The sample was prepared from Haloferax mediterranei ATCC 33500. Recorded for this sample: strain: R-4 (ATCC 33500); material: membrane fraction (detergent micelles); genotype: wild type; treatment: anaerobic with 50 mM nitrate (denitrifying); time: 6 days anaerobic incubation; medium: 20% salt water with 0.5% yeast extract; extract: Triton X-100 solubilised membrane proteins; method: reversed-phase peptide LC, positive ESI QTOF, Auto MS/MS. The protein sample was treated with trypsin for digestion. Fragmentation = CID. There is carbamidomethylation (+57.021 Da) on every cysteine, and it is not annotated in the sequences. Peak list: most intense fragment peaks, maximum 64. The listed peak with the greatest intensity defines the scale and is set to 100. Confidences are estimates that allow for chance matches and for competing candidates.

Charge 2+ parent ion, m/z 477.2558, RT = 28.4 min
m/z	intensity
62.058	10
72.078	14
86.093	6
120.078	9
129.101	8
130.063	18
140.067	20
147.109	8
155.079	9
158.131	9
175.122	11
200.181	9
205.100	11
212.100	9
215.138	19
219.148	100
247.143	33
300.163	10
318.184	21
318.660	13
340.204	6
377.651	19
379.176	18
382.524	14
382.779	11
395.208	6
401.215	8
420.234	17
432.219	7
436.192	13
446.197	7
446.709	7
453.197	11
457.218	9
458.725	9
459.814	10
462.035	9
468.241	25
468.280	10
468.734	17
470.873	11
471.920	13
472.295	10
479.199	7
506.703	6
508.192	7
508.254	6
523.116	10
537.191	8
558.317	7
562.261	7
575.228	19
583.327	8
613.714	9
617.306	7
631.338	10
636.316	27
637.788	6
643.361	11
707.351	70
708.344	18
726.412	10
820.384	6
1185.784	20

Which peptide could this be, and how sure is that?
FVATVGGM[Oxidation]R, probability 90%

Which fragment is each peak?
y1	175.122
y3	379.176
y4	436.192
y6	636.316
y6 2+	318.660
y7	707.351
b2	247.143
b3	318.184
b4-H2O	401.215
a2	219.148
precursor-H2O 2+	468.241
precursor-NH3 2+	468.734
immonium V	72.078
immonium F	120.078